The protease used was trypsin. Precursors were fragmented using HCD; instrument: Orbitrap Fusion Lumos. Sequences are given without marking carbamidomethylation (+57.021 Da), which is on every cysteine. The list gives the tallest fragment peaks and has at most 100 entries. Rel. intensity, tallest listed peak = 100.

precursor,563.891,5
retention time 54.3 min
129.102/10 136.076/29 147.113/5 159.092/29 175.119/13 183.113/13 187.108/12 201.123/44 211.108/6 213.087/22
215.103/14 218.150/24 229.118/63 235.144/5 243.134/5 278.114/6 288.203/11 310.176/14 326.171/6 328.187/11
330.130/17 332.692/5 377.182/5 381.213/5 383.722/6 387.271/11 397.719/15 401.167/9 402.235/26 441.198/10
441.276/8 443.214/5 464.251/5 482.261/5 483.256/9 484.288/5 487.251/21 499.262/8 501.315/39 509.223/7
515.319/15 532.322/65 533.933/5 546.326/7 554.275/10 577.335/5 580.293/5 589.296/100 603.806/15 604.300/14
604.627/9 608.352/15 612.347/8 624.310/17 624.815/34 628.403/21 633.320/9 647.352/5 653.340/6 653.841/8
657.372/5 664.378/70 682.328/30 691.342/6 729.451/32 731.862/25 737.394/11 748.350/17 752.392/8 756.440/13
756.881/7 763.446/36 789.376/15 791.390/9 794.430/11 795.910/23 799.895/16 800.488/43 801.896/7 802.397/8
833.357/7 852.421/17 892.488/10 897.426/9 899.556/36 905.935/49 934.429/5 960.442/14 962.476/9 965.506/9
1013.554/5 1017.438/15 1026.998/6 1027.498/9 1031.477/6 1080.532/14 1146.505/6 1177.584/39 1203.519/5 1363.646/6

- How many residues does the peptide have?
  A total of 24 residues.

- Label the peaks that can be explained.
  175.119 y1 | 288.203 y2 | 387.271 y3 | 501.315 y4 | 664.378 y5 | 332.692 y5++ | 763.446 y6 | 892.488 y7 | 608.352 b5 | 794.430 b6 | 397.719 b6++ | 799.895 b14++ | 905.935 b16++ | 962.476 b17++ | 1026.998 b18++ | 484.288 y4-NH3 | 647.352 y5-NH3 | 897.426 b16-NH3++ | 326.171 PDL internal | 377.182 VYN internal | 136.076 imm Y | 159.092 imm W | 1027.498 b18++ isotope

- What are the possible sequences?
  KQHTIWPSPHQGNSPDLEVYNVIR
Estimated confidence: almost certain, 99%

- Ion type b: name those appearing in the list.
  b5, b6, b14, b16, b17 and b18.

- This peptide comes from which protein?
  Layilin (LAYN, Q6UX15), residues 273 to 296.